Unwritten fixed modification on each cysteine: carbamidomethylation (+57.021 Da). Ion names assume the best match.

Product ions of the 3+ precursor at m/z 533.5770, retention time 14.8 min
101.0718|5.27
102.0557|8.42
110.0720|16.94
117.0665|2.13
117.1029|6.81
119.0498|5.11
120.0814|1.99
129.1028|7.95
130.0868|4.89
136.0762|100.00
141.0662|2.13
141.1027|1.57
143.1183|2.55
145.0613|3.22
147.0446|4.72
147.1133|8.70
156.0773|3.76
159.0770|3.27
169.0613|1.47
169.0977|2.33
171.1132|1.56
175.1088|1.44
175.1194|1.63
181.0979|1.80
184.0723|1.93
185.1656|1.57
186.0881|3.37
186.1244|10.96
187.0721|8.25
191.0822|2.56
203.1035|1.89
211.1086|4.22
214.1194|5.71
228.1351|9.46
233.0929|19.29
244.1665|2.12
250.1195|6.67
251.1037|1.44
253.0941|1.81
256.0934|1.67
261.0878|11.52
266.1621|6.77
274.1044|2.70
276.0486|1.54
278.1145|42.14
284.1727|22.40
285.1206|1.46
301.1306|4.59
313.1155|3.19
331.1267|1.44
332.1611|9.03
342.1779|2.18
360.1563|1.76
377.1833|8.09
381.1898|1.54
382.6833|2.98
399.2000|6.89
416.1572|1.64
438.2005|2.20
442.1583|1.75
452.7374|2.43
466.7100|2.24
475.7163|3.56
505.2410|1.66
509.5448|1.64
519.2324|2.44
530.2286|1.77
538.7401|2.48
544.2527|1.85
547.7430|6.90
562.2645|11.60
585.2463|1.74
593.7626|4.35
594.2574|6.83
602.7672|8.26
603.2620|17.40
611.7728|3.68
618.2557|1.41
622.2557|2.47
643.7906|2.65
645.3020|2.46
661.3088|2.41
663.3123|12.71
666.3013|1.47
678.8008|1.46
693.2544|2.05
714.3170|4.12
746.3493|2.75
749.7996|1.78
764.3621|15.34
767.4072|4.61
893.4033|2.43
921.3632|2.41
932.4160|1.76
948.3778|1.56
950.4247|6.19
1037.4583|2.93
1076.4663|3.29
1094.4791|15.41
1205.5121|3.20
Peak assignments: 136.08 is imm(Y); 278.11 is b2+; 284.17 is y2+; 603.26 is y11-NH3++; 110.07 is imm(H); 1094.48 is y10+; 764.36 is y6+; 663.31 is y5+; 562.26 is b5+; 261.09 is b2-NH3+; 186.12 is int NV-CO; 228.14 is int VQ; 332.16 is y5++; 147.11 is y1+; 102.06 is imm(E); 602.77 is y11-H2O++; 187.07 is int GE; 377.18 is b3+; 129.10 is y1-H2O+; 547.74 is y10++; 399.20 is y3+; 266.16 is y2-H2O+; 250.12 is a2+; 950.42 is y8+; 214.12 is int NV; 101.07 is imm(Q); 130.09 is y1-NH3+; 611.77 is y11++; 475.72 is y8++; 186.09 is int QG; 1076.47 is y10-H2O+; 159.08 is int GE-CO; 145.06 is int GS; 1205.51 is y11-NH3+; 382.68 is y6++; 1037.46 is b10+; 746.35 is y6-H2O+; 274.10 is int SGE; 538.74 is y10-H2O++; 645.30 is y5-H2O+; 519.23 is y9++; 893.40 is y7+; 661.31 is y12++; 466.71 is y8-H2O++; 438.20 is y7-H2O++; 342.18 is int NVQ; 117.07 is int GS-CO; 203.10 is int TT; 544.25 is b5-H2O+; 253.09 is int DH; 360.16 is b3-NH3+; 932.42 is y8-H2O+; 256.09 is int SGE-H2O; 505.24 is b4+; 416.16 is int YDH; 381.19 is y3-H2O+; 169.06 is int GE-H2O; 331.13 is int GSGE; 175.11 is int TT-CO
Candidate sequences:
1) YNVQGSGETTYDHK	0.99
Calculated monoisotopic mass: 1597.7009 Da | Error: +5.2 ppm | Share of listed intensity explained: 79% | Cleavages seen: 12 of 13 | Protein's organism: Homo sapiens | Neutral mass: 1597.709 Da

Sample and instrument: Taxonomy: Homo sapiens. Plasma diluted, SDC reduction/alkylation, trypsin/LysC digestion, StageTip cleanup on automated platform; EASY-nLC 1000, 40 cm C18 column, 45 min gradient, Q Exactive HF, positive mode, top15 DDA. Recorded for this sample: material: blood plasma. Which fragmentation method? HCD.